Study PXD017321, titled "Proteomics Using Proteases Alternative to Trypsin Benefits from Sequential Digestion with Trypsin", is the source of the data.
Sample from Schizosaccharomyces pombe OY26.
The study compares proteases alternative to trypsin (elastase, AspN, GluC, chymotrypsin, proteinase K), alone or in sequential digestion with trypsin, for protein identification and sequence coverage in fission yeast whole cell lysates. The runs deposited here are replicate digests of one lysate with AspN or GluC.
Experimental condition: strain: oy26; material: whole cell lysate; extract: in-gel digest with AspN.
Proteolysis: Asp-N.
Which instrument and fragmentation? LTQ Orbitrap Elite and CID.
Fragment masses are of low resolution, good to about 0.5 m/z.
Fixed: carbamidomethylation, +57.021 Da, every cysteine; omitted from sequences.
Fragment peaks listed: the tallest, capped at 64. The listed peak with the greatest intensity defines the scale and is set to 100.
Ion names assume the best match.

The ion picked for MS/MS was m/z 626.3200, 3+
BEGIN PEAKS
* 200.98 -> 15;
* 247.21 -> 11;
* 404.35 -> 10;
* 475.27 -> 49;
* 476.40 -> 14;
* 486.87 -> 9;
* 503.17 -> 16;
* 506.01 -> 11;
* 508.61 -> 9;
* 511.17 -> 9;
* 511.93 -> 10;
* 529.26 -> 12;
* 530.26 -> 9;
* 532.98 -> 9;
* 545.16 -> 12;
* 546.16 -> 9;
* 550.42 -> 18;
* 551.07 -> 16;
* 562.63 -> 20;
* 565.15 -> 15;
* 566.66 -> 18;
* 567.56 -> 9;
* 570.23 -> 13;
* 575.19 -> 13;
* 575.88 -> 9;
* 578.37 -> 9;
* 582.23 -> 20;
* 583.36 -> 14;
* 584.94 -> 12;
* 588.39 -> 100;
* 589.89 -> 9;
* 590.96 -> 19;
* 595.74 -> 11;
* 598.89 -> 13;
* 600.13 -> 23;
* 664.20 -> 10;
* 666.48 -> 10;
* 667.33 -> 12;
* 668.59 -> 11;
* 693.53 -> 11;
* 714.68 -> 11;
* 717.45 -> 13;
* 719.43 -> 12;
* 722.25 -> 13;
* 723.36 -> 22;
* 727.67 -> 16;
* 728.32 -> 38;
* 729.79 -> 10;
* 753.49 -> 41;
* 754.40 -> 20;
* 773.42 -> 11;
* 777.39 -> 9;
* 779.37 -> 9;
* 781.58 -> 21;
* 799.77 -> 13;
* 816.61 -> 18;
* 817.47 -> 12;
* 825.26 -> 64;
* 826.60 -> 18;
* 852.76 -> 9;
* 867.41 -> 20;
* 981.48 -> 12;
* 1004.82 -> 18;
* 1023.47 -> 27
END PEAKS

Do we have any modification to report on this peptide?
No, there is none to report.

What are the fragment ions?
- y4, 475.27
- y6, 753.49
- y7, 867.41
- y8, 981.48
- y10^2, 575.19
- y12^2, 717.45
- y13^2, 781.58
- b5, 600.13
- b6, 728.32
- b9^2, 506.01
- b5-18 or y15-18^3, 582.23
- y15^3 or y5-18, 588.39
- y14^2 or b7, 825.26
- y4+i, 476.40
- y6+i, 754.40

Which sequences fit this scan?
DLSQRKPANNFMATQR
Confidence in the match: 0.99
Not ruled out: none

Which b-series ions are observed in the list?
b5, b6 and b9.

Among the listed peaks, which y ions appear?
y4, y6, y7, y8, y10, y12 and y13.

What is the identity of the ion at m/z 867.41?
mz=867.41; ion=y7; description=the last 7 residues (NFMATQR), charge 1+

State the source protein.
Uba3-binding protein but2 (but2, P87167), residues 137 to 152.